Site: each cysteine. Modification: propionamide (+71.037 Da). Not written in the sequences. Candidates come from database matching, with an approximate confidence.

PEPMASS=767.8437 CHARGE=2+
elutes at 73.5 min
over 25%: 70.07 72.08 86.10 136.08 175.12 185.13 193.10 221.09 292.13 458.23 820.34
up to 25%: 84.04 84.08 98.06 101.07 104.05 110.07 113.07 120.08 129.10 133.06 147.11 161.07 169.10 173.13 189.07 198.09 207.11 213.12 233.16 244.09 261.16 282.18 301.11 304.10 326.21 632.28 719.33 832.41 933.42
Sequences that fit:
#1 GMDQGLLGMCPGER	99%
Modified residues: only the fixed ones
Molecular formula: C61H103N19O21S3
Mass error: -0.6 ppm
Matched intensity: 44%
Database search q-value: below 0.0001
From protein: Peptidyl-prolyl cis-trans isomerase FKBP10 (FKBP10, Q96AY3)
Residues whose order the peaks leave open: G1-M2, Q4-L6, G8-M9, P11-E13
Annotated peaks: 175.12: y1, 458.23: y4, 632.28: y5, 820.34: y7, 933.42: y8, 189.07: b2, 304.10: b3, 161.07: a2, 301.11: int DQG, 70.07: imm P, 84.04: imm E-H2O, 86.10: imm L/I, 101.07: imm Q, 104.05: imm M

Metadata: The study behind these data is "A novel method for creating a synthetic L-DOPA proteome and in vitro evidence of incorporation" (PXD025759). Sample origin: Homo sapiens. The sample: strain: SH-SY5Y; material: cell lysate tryptic digest (pooled, untreated cells); treatment: none (unconverted control digest); dose: none. The peptides come from proteins digested with trypsin. Which instrument? Q Exactive.